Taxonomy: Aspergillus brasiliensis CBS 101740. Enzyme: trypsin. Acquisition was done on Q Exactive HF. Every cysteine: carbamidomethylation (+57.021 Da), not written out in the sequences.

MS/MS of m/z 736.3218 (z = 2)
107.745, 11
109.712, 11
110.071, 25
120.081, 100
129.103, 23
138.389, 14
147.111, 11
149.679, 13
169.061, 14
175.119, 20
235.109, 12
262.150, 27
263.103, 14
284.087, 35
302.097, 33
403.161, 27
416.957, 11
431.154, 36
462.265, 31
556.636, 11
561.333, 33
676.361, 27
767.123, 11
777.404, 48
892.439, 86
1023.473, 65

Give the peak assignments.
120.081 imm. F, 169.061 b2-H2O, 175.119 y1, 235.109 DF-CO internal, 262.150 y2, 263.103 DF internal, 284.087 b3-H2O, 302.097 b3, 431.154 b4-H2O, 462.265 y4, 561.333 y5, 676.361 y6, 777.404 y7, 892.439 y8, 1023.473 y9

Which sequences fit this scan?
- EGDFMDTDVTVSR (0.99)